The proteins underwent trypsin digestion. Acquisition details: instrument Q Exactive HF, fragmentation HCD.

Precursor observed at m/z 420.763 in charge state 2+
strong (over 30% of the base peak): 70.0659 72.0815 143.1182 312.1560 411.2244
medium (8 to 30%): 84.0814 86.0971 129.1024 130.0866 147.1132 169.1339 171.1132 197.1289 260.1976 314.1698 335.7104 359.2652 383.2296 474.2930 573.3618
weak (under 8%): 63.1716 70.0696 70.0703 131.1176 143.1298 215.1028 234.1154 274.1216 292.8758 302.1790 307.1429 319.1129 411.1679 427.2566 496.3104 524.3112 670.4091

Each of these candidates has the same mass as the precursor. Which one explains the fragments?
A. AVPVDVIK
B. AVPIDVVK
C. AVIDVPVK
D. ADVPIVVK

A, that is, AVPVDVIK. Ion matches (b and y): 8 for A, 5 for B, 4 for C and 1 for D.

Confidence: 99%
What each peak is: 143.1182 is a2, 72.0815 is V immonium, 70.0659 is P immonium, 312.1560 is int PVD, 411.2244 is int VPVD, 169.1339 is int VP-CO, 147.1132 is y1, 86.0971 is L/I immonium, 335.7104 is y6^2+, 474.2930 is y4, 171.1132 is b2, 130.0866 is y1-NH3, 197.1289 is int VP, 129.1024 is y1-H2O, 84.0814 is K-NH3 immonium, 573.3618 is y5, 260.1976 is y2, 314.1698 is int VDV, 359.2652 is y3, 670.4091 is y6, 215.1028 is int VD, 524.3112 is int PVDVI, 427.2566 is int VDVI